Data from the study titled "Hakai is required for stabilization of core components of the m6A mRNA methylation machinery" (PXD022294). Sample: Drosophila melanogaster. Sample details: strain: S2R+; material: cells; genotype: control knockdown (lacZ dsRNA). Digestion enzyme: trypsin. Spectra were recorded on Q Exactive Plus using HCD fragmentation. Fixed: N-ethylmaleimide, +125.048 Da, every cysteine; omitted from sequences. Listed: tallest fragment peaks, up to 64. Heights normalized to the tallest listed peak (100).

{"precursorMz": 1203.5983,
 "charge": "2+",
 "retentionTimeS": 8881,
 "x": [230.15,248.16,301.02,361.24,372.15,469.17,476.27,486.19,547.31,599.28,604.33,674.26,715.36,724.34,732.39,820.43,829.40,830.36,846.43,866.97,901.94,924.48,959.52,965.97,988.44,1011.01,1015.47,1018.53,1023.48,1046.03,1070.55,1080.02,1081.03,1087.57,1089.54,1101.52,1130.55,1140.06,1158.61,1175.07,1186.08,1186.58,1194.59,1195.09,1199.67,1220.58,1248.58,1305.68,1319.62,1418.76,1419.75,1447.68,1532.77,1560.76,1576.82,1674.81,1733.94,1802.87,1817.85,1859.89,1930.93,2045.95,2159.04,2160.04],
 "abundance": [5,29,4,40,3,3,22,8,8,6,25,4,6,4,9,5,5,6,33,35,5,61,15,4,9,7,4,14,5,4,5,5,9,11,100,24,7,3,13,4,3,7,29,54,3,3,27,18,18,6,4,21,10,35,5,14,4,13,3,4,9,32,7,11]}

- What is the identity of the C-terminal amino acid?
  The residue is lysine (K).

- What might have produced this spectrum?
  LDSAGDDRSALFAQINQGADITK (confidence 99%)

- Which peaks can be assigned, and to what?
  y2-H2O: 230.15
y2: 248.16
y3: 361.24
int(QGAD): 372.15
y4: 476.27
y5: 547.31
y6: 604.33
b7: 674.26
y7-NH3: 715.36
b14^2+: 724.34
y7: 732.39
y8-NH3: 829.40
b8: 830.36
y8: 846.43
y16^2+: 866.97
b17^2+: 901.94
y17^2+: 924.48
y9: 959.52
b19^2+: 965.97
b10: 988.44
b20^2+: 1023.48
y20^2+: 1046.03
y10-NH3: 1070.55
b21^2+: 1080.02
y21-NH3^2+: 1081.03
y10: 1087.57
y21^2+: 1089.54
b11: 1101.52
b22^2+: 1130.55
y11: 1158.61
prec-H2O^2+: 1194.59
prec-NH3^2+: 1195.09
b12: 1248.58
y12: 1305.68
b13: 1319.62
y13: 1418.76
b14: 1447.68
a15: 1532.77
b15: 1560.76
y15: 1576.82
b16: 1674.81
b17: 1802.87
b18: 1859.89
b19: 1930.93
b20: 2045.95
b21: 2159.04
b21 iso1: 2160.04

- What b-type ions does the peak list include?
  b7, b8, b10, b11, b12, b13, b14, b15, b16, b17, b18, b19, b20, b21 and b22.